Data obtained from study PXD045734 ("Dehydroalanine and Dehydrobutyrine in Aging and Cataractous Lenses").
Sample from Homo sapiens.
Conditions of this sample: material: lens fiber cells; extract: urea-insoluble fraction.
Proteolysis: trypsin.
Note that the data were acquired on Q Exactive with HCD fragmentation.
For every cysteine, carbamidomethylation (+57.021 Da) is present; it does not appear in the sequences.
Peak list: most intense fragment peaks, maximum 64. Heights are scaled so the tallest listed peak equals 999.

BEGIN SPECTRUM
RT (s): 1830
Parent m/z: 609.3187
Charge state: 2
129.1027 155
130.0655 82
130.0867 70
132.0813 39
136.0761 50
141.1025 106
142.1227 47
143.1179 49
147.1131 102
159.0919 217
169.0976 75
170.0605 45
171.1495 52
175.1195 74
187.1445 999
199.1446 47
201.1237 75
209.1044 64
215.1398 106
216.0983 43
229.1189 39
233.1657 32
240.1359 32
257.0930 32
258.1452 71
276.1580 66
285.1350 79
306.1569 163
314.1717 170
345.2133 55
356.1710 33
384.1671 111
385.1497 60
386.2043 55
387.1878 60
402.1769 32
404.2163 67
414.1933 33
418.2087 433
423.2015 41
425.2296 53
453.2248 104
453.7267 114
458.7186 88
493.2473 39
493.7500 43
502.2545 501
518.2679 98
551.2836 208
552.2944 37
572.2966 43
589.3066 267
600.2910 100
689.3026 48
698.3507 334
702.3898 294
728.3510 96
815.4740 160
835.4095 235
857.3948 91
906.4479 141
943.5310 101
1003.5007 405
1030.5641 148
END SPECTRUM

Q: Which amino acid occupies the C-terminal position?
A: Residue: lysine (K).

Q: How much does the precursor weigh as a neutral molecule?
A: It is 1216.623 Da, since (m/z − 1.00728) × 2 gives that value.

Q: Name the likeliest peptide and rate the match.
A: TIPAHFFQEK 99%

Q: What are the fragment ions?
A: y1 (147.1131); y2 (276.1580); y3 (404.2163); y4 (551.2836); y5 (698.3507); y6 (835.4095); y6++ (418.2087); y7 (906.4479); y7++ (453.7267); y8 (1003.5007); y8++ (502.2545); b2 (215.1398); y1-H2O (129.1027); y1-NH3 (130.0867); y2-H2O (258.1452); y3-H2O (386.2043); y3-NH3 (387.1878); y8-H2O++ (493.2473); a2 (187.1445); internal-PA-CO (141.1025); internal-PA (169.0976); internal-AH (209.1044); internal-HF (285.1350); internal-PAH (306.1569); internal-AHF (356.1710); internal-FFQ (423.2015); internal-PAHF (453.2248); internal-PAHFF (600.2910); internal-PAHFFQ (728.3510); y8-H2O++ iso1 (493.7500)